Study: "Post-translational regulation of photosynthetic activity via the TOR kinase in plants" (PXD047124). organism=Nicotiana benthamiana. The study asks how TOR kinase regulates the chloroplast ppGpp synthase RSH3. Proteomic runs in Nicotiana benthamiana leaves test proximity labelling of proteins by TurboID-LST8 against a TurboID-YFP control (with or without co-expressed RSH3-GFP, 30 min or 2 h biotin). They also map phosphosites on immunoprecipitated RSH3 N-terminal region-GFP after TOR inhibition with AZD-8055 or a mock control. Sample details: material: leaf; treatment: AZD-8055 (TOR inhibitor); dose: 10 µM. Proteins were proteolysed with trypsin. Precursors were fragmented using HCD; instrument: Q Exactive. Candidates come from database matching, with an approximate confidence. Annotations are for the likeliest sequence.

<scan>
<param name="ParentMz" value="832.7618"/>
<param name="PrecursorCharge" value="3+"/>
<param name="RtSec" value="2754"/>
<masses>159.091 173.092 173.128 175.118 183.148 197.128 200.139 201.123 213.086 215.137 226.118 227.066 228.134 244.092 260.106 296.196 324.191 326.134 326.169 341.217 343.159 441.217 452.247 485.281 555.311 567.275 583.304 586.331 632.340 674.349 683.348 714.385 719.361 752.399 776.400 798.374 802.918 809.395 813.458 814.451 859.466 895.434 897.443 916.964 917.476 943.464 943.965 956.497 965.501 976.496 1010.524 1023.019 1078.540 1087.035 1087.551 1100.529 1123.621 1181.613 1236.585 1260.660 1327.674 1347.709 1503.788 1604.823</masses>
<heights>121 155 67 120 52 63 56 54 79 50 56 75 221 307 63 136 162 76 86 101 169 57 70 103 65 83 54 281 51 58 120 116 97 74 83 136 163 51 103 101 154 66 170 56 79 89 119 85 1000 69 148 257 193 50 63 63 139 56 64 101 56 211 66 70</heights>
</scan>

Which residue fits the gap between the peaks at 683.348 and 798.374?
Delta = 115.026; match: aspartate (D) (residue mass 115.027).

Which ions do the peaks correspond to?
175.118,y(1) +R
441.217,y(3) +HE
683.348,y(5) +EI
798.374,y(6) +D
897.443,y(7) +V
1010.524,y(8) +L
1123.621,y(9) +L
1260.660,y(10) +H
1347.709,y(11) +S
674.349,y(11) 2+
1503.788,y(13) +GV
752.399,y(13) 2+
1604.823,y(14) +T
802.918,y(14) 2+
859.466,y(15) 2+ +L
916.964,y(16) 2+ +D
965.501,y(17) 2+ +P
1023.019,y(18) 2+ +D
1087.035,y(19) 2+ +Q
324.191,b(3) +[Gln->pyro-Glu]-QLV
452.247,b(4) +Q
567.275,b(5) +D
956.497,y(17)-H2O 2+
1078.540,y(19)-NH3 2+
197.128,a(2)
296.196,a(3)
200.139,internal VQ-CO
213.086,internal DP
215.137,internal LT
228.134,internal VQ
244.092,internal QD
326.169,internal PDL
341.217,internal LVQ
343.159,internal VQD
583.304,internal PDLTGV

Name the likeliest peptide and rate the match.
[Gln->pyro-Glu]-QLVQDPDLTGVSHLLVDEIHER (secure)